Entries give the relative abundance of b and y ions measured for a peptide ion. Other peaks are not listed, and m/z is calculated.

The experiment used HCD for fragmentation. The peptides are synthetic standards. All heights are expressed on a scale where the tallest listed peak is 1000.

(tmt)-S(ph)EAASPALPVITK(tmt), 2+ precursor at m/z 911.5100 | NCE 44
m/z 376.276 intensiteit 990 = y1+
m/z 397.169 intensiteit 320 = b1+
m/z 450.310 intensiteit 60 = y6++
m/z 477.323 intensiteit 1000 = y2+
m/z 526.211 intensiteit 160 = b2+
m/z 590.407 intensiteit 580 = y3+
m/z 597.248 intensiteit 290 = b3+
m/z 668.285 intensiteit 120 = b4+
m/z 689.476 intensiteit 80 = y4+
m/z 755.317 intensiteit 50 = b5+
m/z 786.529 intensiteit 780 = y5+
m/z 899.613 intensiteit 100 = y6+
m/z 923.407 intensiteit 110 = b7+
m/z 1036.491 intensiteit 30 = b8+
m/z 1067.703 intensiteit 100 = y8+

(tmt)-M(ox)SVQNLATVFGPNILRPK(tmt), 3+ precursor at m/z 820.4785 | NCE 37
m/z 315.218 intensiteit 40 = y3++
m/z 376.276 intensiteit 490 = y1+
m/z 377.206 intensiteit 140 = b1+
m/z 464.238 intensiteit 100 = b2+
m/z 473.328 intensiteit 890 = y2+
m/z 533.850 intensiteit 340 = y7++
m/z 562.361 intensiteit 410 = y8++
m/z 563.306 intensiteit 230 = b3+
m/z 629.430 intensiteit 80 = y3+
m/z 635.895 intensiteit 510 = y9++
m/z 685.430 intensiteit 230 = y10++
m/z 691.365 intensiteit 210 = b4+
m/z 735.953 intensiteit 390 = y11++
m/z 742.514 intensiteit 90 = y4+
m/z 771.472 intensiteit 300 = y12++
m/z 805.408 intensiteit 440 = b5+
m/z 828.014 intensiteit 170 = y13++
m/z 885.035 intensiteit 170 = y14++
m/z 918.492 intensiteit 130 = b6+
m/z 949.065 intensiteit 170 = y15++
m/z 989.529 intensiteit 100 = b7+
m/z 998.599 intensiteit 260 = y16++
m/z 1042.115 intensiteit 170 = y17++
m/z 1066.693 intensiteit 470 = y7+
m/z 1090.576 intensiteit 110 = b8+
m/z 1123.715 intensiteit 970 = y8+
m/z 1189.645 intensiteit 40 = b9+
m/z 1270.783 intensiteit 1000 = y9+
m/z 1369.852 intensiteit 250 = y10+
m/z 1470.899 intensiteit 320 = y11+
m/z 1541.937 intensiteit 270 = y12+
m/z 1655.021 intensiteit 40 = y13+
m/z 1769.063 intensiteit 50 = y14+

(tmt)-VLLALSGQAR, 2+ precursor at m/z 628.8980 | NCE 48
m/z 175.119 intensiteit 800 = y1+
m/z 246.156 intensiteit 140 = y2+
m/z 329.239 intensiteit 1000 = b1+
m/z 374.215 intensiteit 40 = y3+
m/z 431.236 intensiteit 110 = y4+
m/z 442.323 intensiteit 780 = b2+
m/z 518.268 intensiteit 80 = y5+
m/z 555.407 intensiteit 640 = b3+
m/z 626.444 intensiteit 720 = b4+
m/z 631.352 intensiteit 70 = y6+
m/z 702.389 intensiteit 150 = y7+
m/z 739.528 intensiteit 130 = b5+
m/z 815.473 intensiteit 140 = y8+
m/z 826.560 intensiteit 50 = b6+
m/z 928.557 intensiteit 160 = y9+